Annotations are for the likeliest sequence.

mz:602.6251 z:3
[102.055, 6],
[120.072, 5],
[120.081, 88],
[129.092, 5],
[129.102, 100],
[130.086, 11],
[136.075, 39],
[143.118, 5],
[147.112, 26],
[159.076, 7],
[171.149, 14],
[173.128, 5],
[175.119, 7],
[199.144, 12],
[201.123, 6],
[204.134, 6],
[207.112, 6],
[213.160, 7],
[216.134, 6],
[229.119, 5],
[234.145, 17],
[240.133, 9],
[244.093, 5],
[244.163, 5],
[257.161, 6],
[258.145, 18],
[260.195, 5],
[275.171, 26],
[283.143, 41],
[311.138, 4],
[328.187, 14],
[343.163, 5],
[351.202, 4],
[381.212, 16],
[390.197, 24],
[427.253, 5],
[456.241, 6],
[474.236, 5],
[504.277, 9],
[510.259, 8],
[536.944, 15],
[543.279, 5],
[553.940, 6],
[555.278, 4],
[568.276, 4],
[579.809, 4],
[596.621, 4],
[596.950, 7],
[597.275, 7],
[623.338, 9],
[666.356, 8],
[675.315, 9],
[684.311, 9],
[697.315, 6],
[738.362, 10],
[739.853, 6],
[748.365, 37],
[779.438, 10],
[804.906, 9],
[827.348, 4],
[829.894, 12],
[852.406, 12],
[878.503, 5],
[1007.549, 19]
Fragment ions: 147.112 (y1 +K), 234.145 (y2 +S), 381.212 (y3 +F), 510.259 (y4 +E), 623.338 (y5 +L), 738.362 (y6 +D), 852.406 (y7 +N), 555.278 (y9 2+ +EK), 684.311 (y11 2+ +EE), 748.365 (y12 2+ +K), 829.894 (y13 2+ +Y), 311.138 (b2 +FY), 568.276 (b4 +KE), 697.315 (b5 +E), 129.102 (y1-H2O), 130.086 (y1-NH3), 216.134 (y2-H2O), 675.315 (y11-H2O 2+), 739.853 (y12-NH3 2+), 283.143 (a2), 596.621 (precursor-H2O 3+), 596.950 (precursor-NH3 3+), 201.123 (int(DL-CO)), 229.119 (int(DL)), 240.133 (int(KE-H2O)), 258.145 (int(KE)), 343.163 (int(NDL)), 102.055 (imm E), 120.081 (imm F), 136.075 (imm Y)
Proposed peptide: FYKEEEKNDLEFSK (confident)
Chemical formula: C82H120N18O28 | Mass error: +0.8 ppm | Intensity explained: 65% | Cleavages seen: 12 of 13 | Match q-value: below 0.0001 | Protein: Phosphoglycerate kinase (AXG93_1543s1030, A0A176VXE6) | Organism: Marchantia polymorpha | Observed mass: 1804.853 Da | Stretches of unproven order: E6-K7

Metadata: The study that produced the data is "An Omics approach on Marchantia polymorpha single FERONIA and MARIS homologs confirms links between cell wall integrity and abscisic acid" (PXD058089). Species sampled: Marchantia polymorpha. Sample conditions: run type: fraction series; material: thallus with rhizoids; pooled conditions: Tak-1, Tak-2, Mpfer-1, Mpmri-1; extract: strong cation exchange fractionation; fraction: SCX fraction 8. Digestion enzyme: trypsin. Run on Q Exactive Plus, fragmented with HCD.